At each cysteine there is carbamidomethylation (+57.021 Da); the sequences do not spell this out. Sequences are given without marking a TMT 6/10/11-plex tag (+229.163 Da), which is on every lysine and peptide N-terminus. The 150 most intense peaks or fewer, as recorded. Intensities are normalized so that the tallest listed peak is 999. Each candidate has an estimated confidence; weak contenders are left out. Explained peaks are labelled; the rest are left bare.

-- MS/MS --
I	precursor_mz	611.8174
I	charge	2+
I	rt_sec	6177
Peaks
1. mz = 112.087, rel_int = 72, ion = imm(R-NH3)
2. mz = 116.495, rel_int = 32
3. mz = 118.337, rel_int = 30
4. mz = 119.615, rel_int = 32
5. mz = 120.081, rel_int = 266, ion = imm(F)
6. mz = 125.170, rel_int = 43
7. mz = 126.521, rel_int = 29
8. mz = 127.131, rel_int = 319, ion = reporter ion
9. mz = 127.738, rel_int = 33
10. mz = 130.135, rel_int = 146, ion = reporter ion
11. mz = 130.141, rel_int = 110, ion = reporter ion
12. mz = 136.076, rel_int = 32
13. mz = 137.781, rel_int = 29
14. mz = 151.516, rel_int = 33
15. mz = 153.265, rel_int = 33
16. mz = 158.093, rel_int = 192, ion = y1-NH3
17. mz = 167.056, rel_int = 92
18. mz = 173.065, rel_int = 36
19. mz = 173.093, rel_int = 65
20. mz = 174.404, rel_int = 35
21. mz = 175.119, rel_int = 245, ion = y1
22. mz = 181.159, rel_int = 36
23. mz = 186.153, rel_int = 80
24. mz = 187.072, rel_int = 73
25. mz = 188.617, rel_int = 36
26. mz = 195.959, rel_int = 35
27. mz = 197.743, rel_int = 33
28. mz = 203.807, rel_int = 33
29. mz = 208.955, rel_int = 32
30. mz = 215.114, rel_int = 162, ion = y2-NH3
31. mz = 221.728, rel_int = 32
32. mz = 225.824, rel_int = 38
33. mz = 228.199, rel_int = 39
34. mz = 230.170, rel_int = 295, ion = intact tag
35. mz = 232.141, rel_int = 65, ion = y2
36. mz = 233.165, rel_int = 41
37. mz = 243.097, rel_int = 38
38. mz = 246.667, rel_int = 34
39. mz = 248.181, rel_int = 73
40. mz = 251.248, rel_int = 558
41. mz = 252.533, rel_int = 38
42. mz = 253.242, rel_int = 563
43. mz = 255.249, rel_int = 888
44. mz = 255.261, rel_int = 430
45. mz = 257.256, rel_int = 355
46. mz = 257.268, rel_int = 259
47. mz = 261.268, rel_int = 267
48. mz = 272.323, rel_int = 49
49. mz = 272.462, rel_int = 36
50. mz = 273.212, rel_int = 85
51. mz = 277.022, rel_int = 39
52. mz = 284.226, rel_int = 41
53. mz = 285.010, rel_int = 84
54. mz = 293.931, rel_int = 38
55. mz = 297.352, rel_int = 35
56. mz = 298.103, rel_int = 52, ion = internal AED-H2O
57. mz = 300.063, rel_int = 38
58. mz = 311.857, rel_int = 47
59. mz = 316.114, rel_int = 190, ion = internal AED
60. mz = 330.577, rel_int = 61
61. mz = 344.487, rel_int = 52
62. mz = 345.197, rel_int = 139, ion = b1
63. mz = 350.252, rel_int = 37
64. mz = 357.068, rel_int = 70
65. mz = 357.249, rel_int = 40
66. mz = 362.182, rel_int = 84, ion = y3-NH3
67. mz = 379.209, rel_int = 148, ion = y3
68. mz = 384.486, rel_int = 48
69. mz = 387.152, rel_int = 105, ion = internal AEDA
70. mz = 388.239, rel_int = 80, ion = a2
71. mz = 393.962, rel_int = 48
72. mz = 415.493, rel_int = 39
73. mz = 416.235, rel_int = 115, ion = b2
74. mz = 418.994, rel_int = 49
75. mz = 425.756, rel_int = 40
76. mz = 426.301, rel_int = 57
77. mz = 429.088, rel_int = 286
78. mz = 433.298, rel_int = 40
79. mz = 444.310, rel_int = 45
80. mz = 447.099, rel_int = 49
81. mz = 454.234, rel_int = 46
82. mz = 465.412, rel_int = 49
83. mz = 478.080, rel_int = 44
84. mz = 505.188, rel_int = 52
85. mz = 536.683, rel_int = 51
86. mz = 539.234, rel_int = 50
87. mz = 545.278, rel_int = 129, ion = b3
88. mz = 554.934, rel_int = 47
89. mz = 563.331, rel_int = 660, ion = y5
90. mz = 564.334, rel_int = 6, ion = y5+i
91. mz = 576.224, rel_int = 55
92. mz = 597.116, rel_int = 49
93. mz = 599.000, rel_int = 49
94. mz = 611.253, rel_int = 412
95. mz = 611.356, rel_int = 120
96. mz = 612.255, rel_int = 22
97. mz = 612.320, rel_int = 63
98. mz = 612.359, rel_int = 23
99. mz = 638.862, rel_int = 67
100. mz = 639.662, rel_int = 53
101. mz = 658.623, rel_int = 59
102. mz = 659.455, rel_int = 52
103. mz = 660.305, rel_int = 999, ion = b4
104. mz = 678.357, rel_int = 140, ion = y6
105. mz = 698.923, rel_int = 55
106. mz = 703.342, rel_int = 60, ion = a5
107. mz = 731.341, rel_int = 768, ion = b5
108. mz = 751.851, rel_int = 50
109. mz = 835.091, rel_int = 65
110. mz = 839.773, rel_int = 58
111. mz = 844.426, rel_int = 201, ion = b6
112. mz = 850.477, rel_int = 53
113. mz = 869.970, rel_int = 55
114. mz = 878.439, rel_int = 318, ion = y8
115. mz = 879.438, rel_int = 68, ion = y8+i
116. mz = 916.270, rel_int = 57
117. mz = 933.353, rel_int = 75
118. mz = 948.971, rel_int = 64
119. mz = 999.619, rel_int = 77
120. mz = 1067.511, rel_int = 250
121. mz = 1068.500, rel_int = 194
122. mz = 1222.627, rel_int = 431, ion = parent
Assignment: DAEDAIFGR (confidence 0.99)
Mods: only the fixed ones | Monoisotopic mass: 1221.6193 Da | Matched intensity: 44% | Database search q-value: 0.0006 | Protein: Serine/arginine-rich splicing factor 9 (A0A3Q2EHH1) | Taxon: Cyprinodon variegatus | Observed mass: 1221.620 Da

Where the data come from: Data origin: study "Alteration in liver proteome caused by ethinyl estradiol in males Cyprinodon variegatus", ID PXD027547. Sample from Cyprinodon variegatus. Recorded for this sample: run type: fraction series; material: liver; sex: male; TMT mix: 5 ethinyl estradiol 100 ng/L pools and 5 solvent control (DMSO) pools; time: 7 days exposure. Digestion enzyme: trypsin. Measured on LTQ Orbitrap Elite.